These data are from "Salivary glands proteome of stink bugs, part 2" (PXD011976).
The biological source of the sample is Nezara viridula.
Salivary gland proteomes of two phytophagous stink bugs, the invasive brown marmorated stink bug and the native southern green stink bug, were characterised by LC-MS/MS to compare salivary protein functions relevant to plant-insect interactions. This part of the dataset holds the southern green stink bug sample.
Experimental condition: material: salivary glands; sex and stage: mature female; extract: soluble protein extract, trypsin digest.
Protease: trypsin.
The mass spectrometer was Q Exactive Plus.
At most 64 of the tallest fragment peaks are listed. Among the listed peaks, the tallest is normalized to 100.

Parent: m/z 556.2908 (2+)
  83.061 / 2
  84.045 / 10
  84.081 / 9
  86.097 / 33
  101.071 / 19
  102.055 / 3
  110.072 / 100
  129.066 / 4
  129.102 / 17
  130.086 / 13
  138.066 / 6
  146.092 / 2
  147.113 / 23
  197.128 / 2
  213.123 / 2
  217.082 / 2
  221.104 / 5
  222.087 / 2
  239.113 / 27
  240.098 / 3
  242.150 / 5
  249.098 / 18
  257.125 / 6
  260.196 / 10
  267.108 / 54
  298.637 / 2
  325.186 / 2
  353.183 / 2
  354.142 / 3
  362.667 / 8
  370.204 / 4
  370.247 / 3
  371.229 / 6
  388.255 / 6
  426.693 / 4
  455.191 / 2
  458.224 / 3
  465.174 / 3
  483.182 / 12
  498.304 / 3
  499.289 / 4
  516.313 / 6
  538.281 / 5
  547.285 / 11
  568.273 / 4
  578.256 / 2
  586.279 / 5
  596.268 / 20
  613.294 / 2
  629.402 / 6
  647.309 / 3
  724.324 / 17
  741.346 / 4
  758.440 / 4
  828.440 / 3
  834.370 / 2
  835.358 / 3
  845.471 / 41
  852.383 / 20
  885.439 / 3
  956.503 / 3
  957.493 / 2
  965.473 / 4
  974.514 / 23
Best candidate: HESEIQQIK
Probability: 99%
Close rivals: -
Modifications: none
Chemical formula: C47H78N14O17
Precursor mass error: +0.1 ppm
Matched intensity: 91%
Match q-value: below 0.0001
Measured neutral mass: 1110.567 Da
Order taken from the database: none
Marked peaks: 110.072 [immonium H], 267.108 [b2], 845.471 [y7], 86.097 [immonium L/I], 239.113 [a2], 974.514 [y8], 147.113 [y1], 596.268 [b5], 852.383 [b7], 101.071 [immonium Q], 249.098 [b2-H2O], 724.324 [b6], 129.102 [y1-H2O], 130.086 [y1-NH3], 483.182 [b4], 547.285 [precursor-H2O^2], 260.196 [y2], 84.045 [immonium E-H2O], 84.081 [immonium K-NH3], 362.667 [b6^2], 629.402 [y5], 371.229 [y3-NH3], 388.255 [y3], 516.313 [y4], 257.125 [QQ internal], 242.150 [IQ internal], 758.440 [y6], 568.273 [a5], 965.473 [b8], 499.289 [y4-NH3], 426.693 [b7^2], 370.247 [y3-H2O], 458.224 [SEIQ internal], 956.503 [y8-H2O], 465.174 [b4-H2O], 354.142 [b3], 835.358 [b7-NH3], 498.304 [y4-H2O], 102.055 [immonium E], 828.440 [y7-NH3], 578.256 [b5-H2O], 217.082 [ES internal], 834.370 [b7-H2O], 957.493 [y8-NH3], 455.191 [a4], 298.637 [b5^2]